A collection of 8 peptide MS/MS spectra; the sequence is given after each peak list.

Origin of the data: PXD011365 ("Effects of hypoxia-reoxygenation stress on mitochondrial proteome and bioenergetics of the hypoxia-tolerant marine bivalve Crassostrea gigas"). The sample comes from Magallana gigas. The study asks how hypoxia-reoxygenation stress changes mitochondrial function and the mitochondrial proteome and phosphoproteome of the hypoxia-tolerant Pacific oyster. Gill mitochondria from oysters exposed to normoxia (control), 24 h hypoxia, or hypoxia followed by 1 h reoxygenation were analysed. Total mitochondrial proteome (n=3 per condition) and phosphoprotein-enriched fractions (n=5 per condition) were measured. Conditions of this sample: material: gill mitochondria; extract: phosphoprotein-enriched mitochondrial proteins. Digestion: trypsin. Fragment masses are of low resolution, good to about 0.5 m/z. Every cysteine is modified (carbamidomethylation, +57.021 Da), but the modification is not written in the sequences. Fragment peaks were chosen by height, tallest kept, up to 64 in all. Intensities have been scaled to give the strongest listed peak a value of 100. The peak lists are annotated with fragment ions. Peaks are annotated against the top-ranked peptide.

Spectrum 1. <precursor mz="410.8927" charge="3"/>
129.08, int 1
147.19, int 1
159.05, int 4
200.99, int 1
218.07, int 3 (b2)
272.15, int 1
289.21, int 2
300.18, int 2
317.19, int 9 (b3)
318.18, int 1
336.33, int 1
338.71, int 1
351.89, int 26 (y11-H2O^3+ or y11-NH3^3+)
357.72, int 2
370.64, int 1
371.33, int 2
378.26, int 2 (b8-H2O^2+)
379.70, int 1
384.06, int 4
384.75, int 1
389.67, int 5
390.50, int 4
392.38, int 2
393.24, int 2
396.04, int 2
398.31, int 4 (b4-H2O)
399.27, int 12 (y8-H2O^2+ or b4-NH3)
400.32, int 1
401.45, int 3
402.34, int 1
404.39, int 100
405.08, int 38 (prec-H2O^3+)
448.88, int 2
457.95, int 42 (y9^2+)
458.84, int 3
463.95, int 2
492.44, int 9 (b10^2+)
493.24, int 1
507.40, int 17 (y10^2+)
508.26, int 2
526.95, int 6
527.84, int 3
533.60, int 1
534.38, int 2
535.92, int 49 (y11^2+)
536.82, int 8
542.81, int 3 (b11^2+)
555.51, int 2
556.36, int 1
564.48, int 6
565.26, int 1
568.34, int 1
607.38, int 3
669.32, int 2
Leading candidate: CGVVGSGRPITK [almost certain, 99%]
Modified residues: only the fixed ones | Elemental formula: C51H91N17O16S | Error: +1.0 ppm | Measured neutral mass: 1229.656 Da

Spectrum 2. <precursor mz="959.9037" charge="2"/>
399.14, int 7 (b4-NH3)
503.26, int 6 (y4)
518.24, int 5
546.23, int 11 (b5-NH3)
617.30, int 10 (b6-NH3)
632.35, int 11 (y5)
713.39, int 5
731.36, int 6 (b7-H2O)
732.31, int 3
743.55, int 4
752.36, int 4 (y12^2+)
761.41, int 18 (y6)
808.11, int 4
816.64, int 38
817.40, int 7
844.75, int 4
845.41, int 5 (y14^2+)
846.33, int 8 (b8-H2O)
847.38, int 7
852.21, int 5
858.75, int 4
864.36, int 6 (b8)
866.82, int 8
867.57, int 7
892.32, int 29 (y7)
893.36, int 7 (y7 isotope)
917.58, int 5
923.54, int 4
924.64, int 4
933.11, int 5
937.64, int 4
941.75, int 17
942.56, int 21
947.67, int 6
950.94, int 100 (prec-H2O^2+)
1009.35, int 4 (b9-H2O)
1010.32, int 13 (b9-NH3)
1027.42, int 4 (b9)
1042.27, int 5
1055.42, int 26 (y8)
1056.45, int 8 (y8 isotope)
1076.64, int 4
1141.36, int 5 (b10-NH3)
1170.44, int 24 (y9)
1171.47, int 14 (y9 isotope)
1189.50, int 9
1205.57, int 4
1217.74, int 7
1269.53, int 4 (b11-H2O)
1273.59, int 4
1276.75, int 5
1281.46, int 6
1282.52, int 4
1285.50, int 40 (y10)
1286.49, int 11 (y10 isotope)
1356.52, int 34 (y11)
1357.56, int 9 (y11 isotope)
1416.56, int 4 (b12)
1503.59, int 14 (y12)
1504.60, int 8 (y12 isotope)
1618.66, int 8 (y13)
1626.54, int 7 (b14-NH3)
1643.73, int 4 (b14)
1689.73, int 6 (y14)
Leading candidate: QTADFADDYMEEQVEK [almost certain, 99%]
Modified residues: none | Elemental formula: C81H119N19O33S | Error: -0.5 ppm | Measured neutral mass: 1917.793 Da

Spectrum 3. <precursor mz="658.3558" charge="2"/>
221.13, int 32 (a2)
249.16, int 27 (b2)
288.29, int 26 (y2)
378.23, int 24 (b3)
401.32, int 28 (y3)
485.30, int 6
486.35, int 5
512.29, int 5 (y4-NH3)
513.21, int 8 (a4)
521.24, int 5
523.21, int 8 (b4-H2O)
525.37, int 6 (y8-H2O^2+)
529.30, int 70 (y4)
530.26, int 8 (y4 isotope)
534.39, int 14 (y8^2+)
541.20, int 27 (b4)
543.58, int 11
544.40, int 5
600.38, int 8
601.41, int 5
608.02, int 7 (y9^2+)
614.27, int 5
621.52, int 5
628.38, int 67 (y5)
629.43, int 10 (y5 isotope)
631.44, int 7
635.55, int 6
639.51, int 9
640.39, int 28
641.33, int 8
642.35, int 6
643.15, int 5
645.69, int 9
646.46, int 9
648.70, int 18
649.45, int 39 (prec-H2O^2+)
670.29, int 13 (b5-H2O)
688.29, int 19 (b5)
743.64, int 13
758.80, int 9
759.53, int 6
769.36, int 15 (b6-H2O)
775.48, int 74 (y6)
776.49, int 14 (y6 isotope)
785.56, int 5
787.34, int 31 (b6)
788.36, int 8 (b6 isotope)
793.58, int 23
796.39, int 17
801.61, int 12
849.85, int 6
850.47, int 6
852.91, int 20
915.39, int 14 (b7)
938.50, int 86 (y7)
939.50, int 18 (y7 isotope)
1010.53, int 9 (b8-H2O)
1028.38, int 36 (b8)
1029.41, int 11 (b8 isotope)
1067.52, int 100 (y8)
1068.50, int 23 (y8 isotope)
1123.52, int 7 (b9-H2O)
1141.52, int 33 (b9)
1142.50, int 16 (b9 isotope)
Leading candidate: TFEYFVQLLR [almost certain, 99%]
Modified residues: none | Elemental formula: C64H94N14O16 | Error: -0.1 ppm | Measured neutral mass: 1314.697 Da

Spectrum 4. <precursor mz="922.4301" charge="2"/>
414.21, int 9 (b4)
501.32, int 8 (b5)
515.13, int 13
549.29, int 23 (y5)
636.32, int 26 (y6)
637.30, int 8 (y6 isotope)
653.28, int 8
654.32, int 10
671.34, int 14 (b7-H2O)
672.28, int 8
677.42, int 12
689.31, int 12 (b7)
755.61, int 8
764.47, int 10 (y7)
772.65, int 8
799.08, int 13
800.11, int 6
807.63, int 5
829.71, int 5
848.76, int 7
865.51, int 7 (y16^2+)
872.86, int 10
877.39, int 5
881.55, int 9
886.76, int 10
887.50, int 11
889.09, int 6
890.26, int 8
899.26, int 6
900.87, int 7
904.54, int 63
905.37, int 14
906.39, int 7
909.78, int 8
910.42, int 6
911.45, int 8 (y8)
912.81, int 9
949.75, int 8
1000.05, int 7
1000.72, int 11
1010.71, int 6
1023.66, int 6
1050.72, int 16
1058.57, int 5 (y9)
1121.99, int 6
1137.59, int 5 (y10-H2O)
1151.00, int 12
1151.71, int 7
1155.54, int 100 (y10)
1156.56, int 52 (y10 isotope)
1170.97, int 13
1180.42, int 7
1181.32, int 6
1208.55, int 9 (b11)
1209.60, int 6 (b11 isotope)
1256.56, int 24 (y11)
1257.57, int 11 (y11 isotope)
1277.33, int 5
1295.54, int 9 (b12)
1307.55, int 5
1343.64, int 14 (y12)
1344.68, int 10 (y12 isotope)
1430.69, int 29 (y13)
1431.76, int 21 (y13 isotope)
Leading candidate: NADISSTPM[+15.9949]FQSPAFSK [almost certain, 99%]
Modified residues: oxidation on M9 | Elemental formula: C80H122N20O28S | Error: -0.1 ppm | Protein: Poly [ADP-ribose] polymerase (A0A8W8IRG6) | Measured neutral mass: 1842.846 Da

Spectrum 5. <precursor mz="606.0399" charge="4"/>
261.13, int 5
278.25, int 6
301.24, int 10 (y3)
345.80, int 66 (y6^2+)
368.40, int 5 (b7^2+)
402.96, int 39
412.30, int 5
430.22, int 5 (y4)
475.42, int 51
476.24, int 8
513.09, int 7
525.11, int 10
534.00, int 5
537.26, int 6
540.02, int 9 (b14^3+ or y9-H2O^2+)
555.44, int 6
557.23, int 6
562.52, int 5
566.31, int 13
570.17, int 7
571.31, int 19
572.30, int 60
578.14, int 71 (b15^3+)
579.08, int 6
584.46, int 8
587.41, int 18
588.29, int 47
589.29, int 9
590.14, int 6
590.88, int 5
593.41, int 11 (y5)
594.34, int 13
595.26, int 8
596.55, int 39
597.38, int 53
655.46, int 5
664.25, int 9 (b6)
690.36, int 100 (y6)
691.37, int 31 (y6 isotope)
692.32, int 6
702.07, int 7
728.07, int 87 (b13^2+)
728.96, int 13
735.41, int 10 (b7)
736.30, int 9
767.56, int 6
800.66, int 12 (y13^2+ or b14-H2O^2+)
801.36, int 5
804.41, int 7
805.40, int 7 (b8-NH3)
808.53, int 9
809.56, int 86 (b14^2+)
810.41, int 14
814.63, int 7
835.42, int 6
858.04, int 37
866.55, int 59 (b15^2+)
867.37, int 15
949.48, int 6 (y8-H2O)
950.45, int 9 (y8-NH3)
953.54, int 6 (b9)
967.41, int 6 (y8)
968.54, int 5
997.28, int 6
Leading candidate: VVNHTLASMKEDEYNPYEPGK [almost certain, 99%]
Modified residues: none | Elemental formula: C106H161N27O36S | Error: -0.5 ppm | Measured neutral mass: 2420.130 Da

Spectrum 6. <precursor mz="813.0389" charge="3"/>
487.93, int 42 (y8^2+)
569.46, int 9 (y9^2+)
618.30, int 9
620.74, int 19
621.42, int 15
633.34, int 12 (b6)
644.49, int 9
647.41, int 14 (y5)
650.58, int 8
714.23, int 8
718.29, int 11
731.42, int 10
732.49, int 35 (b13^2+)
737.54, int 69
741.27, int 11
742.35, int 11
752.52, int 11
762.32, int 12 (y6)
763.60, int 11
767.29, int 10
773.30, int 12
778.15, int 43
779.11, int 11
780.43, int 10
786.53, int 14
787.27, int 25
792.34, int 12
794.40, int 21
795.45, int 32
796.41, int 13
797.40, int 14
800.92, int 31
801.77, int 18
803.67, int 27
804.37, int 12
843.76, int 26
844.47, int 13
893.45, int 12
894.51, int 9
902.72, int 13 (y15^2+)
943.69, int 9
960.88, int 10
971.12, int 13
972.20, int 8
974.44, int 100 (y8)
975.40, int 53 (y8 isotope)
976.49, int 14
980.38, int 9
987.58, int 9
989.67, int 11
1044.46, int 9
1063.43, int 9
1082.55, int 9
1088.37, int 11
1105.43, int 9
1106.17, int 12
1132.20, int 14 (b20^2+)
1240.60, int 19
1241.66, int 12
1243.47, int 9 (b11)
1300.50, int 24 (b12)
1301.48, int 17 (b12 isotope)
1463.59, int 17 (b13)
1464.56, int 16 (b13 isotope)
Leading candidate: FGTVEVTCEGYGYPDDPYVLR [highly likely, 90%]
Modified residues: only the fixed ones | Elemental formula: C110H157N25O36S | Error: +0.2 ppm | Measured neutral mass: 2436.095 Da

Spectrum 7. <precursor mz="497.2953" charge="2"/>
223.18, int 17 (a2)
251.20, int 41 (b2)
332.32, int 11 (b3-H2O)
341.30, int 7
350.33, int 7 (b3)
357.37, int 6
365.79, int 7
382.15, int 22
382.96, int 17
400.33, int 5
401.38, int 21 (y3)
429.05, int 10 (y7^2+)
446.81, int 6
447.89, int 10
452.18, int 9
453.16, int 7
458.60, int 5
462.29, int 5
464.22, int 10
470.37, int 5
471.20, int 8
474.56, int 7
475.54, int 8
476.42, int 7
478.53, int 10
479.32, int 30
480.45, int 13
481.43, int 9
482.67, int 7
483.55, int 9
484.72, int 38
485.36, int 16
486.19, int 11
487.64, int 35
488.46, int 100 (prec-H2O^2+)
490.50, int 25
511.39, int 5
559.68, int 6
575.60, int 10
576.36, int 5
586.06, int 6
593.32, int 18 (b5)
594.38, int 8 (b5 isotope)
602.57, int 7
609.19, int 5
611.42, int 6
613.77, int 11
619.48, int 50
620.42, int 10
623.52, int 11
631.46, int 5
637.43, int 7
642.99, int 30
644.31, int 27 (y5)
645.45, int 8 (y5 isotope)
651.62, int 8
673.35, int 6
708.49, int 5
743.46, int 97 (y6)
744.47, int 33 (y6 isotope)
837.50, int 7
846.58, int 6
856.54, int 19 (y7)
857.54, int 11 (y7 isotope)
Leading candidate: HLVQDILR [almost certain, 99%]
Modified residues: none | Elemental formula: C44H76N14O12 | Error: -0.7 ppm | Protein: Thioredoxin domain-containing protein 16 (CGI_10028231, K1PYH4) | Measured neutral mass: 992.576 Da

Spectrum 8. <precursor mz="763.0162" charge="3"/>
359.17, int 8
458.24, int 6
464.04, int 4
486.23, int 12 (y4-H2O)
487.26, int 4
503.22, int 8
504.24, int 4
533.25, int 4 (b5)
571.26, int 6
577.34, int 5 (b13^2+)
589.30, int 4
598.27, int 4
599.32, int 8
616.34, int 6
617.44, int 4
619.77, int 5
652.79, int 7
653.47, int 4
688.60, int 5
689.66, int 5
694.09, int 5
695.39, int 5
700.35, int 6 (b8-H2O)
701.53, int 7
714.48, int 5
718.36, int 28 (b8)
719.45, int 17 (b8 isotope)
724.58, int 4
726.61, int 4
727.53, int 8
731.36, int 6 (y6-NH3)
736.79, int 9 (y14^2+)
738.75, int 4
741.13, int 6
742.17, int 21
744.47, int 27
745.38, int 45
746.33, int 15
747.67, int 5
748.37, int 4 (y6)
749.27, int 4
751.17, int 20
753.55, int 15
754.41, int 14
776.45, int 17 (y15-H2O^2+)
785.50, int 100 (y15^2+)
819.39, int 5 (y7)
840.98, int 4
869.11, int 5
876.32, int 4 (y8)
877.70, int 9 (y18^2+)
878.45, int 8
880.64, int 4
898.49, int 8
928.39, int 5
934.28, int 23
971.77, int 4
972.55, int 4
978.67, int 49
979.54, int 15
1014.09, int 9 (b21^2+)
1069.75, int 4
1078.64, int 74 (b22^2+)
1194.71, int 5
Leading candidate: LYQGAGGAPPPSGEEGADEKDEL [almost certain, 99%]
Modified residues: none | Elemental formula: C97H147N25O39 | Error: -0.9 ppm | Measured neutral mass: 2286.027 Da